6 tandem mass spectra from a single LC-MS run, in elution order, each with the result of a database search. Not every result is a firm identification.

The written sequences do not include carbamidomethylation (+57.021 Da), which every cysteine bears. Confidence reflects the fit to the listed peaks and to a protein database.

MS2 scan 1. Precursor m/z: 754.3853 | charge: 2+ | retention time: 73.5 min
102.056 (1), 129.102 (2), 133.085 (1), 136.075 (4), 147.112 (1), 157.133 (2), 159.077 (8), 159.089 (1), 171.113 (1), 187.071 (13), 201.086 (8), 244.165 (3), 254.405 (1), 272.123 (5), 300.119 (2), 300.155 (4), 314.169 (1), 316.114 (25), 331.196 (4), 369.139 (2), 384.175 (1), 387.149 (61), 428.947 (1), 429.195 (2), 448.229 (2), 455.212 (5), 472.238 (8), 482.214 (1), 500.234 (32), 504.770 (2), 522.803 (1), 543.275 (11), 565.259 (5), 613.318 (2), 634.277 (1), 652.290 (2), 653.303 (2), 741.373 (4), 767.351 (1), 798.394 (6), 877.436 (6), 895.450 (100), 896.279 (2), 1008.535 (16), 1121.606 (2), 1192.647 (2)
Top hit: GDVDLLVRAMSM(ox)GK (possible); GDVDLLVRAM(ox)SMGK (unlikely)
Same sequence; the site is what is uncertain.
Fragment assignments (top candidate):
102.056 1 unassigned
129.102 2 y1-H2O
133.085 1 unassigned
136.075 4 unassigned
147.112 1 y1
157.133 2 unassigned
159.077 8 unassigned
159.089 1 unassigned
171.113 1 unassigned
187.071 13 unassigned
201.086 8 unassigned
244.165 3 unassigned
254.405 1 unassigned
272.123 5 b3
300.119 2 unassigned
300.155 4 unassigned
314.169 1 unassigned
316.114 25 unassigned
331.196 4 unassigned
369.139 2 b4-H2O
384.175 1 unassigned
387.149 61 b4
428.947 1 unassigned
429.195 2 unassigned
448.229 2 y8++
455.212 5 unassigned
472.238 8 a5
482.214 1 unassigned
500.234 32 b5
504.770 2 y9++
522.803 1 unassigned
543.275 11 unassigned
565.259 5 unassigned
613.318 2 b6
634.277 1 unassigned
652.290 2 unassigned
653.303 2 unassigned
741.373 4 unassigned
767.351 1 unassigned
798.394 6 unassigned
877.436 6 y8-H2O
895.450 100 y8
896.279 2 unassigned
1008.535 16 y9
1121.606 2 y10
1192.647 2 unassigned

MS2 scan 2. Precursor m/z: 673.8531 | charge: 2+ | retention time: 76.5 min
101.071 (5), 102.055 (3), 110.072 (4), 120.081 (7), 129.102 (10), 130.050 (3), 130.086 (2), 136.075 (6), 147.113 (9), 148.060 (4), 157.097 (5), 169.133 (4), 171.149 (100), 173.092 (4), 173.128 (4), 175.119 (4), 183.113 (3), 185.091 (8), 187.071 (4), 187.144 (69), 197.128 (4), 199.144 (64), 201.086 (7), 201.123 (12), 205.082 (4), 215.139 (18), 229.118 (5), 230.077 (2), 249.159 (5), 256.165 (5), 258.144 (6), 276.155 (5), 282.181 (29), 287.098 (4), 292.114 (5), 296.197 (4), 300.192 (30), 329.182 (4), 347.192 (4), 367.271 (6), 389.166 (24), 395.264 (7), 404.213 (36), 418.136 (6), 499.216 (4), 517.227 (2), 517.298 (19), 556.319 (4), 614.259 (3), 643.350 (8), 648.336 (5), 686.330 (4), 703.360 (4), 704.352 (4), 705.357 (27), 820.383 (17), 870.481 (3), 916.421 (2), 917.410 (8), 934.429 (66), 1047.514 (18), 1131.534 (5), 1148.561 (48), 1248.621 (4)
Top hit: no confident match

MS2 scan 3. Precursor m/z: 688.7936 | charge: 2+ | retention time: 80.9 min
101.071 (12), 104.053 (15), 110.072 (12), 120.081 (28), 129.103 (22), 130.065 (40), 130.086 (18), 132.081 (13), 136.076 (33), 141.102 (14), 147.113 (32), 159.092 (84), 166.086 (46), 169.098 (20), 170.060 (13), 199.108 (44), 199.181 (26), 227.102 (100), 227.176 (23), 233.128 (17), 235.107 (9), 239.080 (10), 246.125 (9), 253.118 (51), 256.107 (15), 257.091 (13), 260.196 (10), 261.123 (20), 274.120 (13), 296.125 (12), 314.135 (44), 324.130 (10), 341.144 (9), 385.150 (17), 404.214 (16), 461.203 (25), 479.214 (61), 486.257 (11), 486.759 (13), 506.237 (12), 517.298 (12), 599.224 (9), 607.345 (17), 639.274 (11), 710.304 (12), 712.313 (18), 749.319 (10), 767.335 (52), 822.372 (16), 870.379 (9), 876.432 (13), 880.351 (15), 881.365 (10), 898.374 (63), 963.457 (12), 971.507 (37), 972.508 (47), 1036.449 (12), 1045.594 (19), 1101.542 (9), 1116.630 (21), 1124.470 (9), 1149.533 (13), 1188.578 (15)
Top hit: GEHSIDAGMPESF (confident)
Modifications: none | Error: +0.9 ppm | Backbone bonds with an ion: 6 of 12 | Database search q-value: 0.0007 | Order taken from the database: G1-H3, S4-D6, A7-G8, P10-E11
Fragment assignments:
101.071 12 unassigned
104.053 15 immonium M
110.072 12 immonium H
120.081 28 immonium F
129.103 22 unassigned
130.065 40 unassigned
130.086 18 unassigned
132.081 13 unassigned
136.076 33 unassigned
141.102 14 unassigned
147.113 32 unassigned
159.092 84 unassigned
166.086 46 y1
169.098 20 unassigned
170.060 13 unassigned
199.108 44 unassigned
199.181 26 unassigned
227.102 100 unassigned
227.176 23 unassigned
233.128 17 unassigned
235.107 9 y2-H2O
239.080 10 unassigned
246.125 9 unassigned
253.118 51 y2
256.107 15 unassigned
257.091 13 unassigned
260.196 10 unassigned
261.123 20 unassigned
274.120 13 unassigned
296.125 12 internal-PES-H2O
314.135 44 internal-PES
324.130 10 b3
341.144 9 unassigned
385.150 17 unassigned
404.214 16 unassigned
461.203 25 y4-H2O
479.214 61 y4
486.257 11 unassigned
486.759 13 unassigned
506.237 12 b5-H2O
517.298 12 unassigned
599.224 9 unassigned
607.345 17 unassigned
639.274 11 b6
710.304 12 unassigned
712.313 18 unassigned
749.319 10 b8-H2O
767.335 52 b8
822.372 16 unassigned
870.379 9 a9
876.432 13 unassigned
880.351 15 unassigned
881.365 10 unassigned
898.374 63 b9
963.457 12 unassigned
971.507 37 unassigned
972.508 47 unassigned
1036.449 12 unassigned
1045.594 19 unassigned
1101.542 9 unassigned
1116.630 21 unassigned
1124.470 9 b11
1149.533 13 unassigned
1188.578 15 unassigned

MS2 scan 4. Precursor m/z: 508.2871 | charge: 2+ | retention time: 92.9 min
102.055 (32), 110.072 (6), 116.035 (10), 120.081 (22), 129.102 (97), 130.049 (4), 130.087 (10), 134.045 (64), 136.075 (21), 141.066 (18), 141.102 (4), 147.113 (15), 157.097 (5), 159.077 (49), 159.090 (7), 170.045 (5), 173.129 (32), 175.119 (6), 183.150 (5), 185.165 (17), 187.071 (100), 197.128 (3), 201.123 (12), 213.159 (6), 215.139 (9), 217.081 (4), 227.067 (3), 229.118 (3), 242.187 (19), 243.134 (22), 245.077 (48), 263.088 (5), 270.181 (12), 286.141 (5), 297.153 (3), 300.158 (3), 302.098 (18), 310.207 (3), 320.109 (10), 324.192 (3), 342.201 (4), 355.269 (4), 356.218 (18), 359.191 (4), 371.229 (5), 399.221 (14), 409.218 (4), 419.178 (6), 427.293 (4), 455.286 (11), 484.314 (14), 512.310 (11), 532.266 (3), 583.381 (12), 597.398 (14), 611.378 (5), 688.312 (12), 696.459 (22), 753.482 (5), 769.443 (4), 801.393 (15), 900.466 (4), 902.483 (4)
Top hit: IKLELVGED (confident)
Modifications: none | Error: -0.1 ppm | Backbone bonds with an ion: 8 of 8 | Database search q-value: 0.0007 | Order taken from the database: none
Fragment assignments:
102.055 32 immonium E
110.072 6 unassigned
116.035 10 y1-H2O
120.081 22 unassigned
129.102 97 unassigned
130.049 4 unassigned
130.087 10 unassigned
134.045 64 y1
136.075 21 unassigned
141.066 18 unassigned
141.102 4 unassigned
147.113 15 unassigned
157.097 5 unassigned
159.077 49 unassigned
159.090 7 unassigned
170.045 5 unassigned
173.129 32 unassigned
175.119 6 unassigned
183.150 5 unassigned
185.165 17 unassigned
187.071 100 unassigned
197.128 3 unassigned
201.123 12 unassigned
213.159 6 unassigned
215.139 9 unassigned
217.081 4 unassigned
227.067 3 unassigned
229.118 3 unassigned
242.187 19 b2
243.134 22 unassigned
245.077 48 y2-H2O
263.088 5 y2
270.181 12 internal-LVG
286.141 5 internal-VGE
297.153 3 unassigned
300.158 3 unassigned
302.098 18 y3-H2O
310.207 3 unassigned
320.109 10 y3
324.192 3 internal-ELV-H2O
342.201 4 internal-ELV
355.269 4 b3
356.218 18 internal-LEL
359.191 4 unassigned
371.229 5 internal-KLE
399.221 14 internal-ELVG
409.218 4 unassigned
419.178 6 y4
427.293 4 unassigned
455.286 11 internal-LELV
484.314 14 b4
512.310 11 unassigned
532.266 3 y5
583.381 12 unassigned
597.398 14 b5
611.378 5 unassigned
688.312 12 unassigned
696.459 22 unassigned
753.482 5 b7
769.443 4 unassigned
801.393 15 unassigned
900.466 4 unassigned
902.483 4 y8

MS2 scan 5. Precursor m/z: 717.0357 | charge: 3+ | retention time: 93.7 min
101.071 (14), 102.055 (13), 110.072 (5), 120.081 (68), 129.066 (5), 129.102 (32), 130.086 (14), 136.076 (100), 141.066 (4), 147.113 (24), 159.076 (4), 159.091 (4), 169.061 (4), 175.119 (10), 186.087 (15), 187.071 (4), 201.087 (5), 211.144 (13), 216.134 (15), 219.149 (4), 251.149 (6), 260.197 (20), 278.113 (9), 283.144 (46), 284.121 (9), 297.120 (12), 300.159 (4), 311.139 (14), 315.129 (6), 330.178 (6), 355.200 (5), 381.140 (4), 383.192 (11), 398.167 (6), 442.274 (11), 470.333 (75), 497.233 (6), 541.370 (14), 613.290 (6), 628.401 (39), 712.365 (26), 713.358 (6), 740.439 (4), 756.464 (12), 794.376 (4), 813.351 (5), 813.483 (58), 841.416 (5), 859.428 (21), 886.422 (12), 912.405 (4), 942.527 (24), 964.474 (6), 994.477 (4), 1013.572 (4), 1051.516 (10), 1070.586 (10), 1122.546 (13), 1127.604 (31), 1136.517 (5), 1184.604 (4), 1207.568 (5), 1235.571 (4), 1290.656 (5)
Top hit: unassigned

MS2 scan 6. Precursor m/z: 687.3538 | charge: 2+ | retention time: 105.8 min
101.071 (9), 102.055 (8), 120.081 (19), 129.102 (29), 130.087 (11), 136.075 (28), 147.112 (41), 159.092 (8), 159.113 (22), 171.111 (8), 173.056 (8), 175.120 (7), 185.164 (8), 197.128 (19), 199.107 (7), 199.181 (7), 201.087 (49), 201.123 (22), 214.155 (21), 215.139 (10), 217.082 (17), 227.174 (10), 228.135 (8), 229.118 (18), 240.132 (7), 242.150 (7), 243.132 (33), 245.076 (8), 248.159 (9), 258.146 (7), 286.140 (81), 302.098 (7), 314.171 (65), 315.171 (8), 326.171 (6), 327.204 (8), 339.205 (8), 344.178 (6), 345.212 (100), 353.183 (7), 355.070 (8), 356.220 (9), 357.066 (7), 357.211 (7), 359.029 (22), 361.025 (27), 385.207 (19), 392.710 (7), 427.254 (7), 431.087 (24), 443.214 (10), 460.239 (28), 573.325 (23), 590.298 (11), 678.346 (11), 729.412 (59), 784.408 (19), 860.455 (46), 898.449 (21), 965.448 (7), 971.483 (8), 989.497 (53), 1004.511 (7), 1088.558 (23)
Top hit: GDLVEMGVLDPTK (confident)
Modifications: none | Error: +1.6 ppm | Backbone bonds with an ion: 10 of 12 | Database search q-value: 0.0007 | Order taken from the database: G1-D2, G7-V8
Fragment assignments:
101.071 9 unassigned
102.055 8 immonium E
120.081 19 unassigned
129.102 29 y1-H2O
130.087 11 y1-NH3
136.075 28 unassigned
147.112 41 y1
159.092 8 unassigned
159.113 22 unassigned
171.111 8 internal-PT-CO
173.056 8 b2
175.120 7 unassigned
185.164 8 unassigned
197.128 19 unassigned
199.107 7 internal-PT
199.181 7 unassigned
201.087 49 unassigned
201.123 22 internal-DL-CO
214.155 21 unassigned
215.139 10 unassigned
217.082 17 unassigned
227.174 10 unassigned
228.135 8 unassigned
229.118 18 internal-DL
240.132 7 unassigned
242.150 7 unassigned
243.132 33 unassigned
245.076 8 unassigned
248.159 9 y2
258.146 7 a3
286.140 81 b3
302.098 7 unassigned
314.171 65 unassigned
315.171 8 unassigned
326.171 6 internal-LDP
327.204 8 y3-H2O
339.205 8 unassigned
344.178 6 unassigned
345.212 100 y3
353.183 7 unassigned
355.070 8 unassigned
356.220 9 unassigned
357.066 7 unassigned
357.211 7 a4
359.029 22 unassigned
361.025 27 unassigned
385.207 19 b4
392.710 7 unassigned
427.254 7 unassigned
431.087 24 unassigned
443.214 10 y4-NH3
460.239 28 y4
573.325 23 y5
590.298 11 unassigned
678.346 11 precursor-H2O++
729.412 59 y7
784.408 19 unassigned
860.455 46 y8
898.449 21 unassigned
965.448 7 unassigned
971.483 8 y9-H2O
989.497 53 y9
1004.511 7 unassigned
1088.558 23 y10

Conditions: The protease here was trypsin. Data were collected with HCD fragmentation on Q Exactive HF.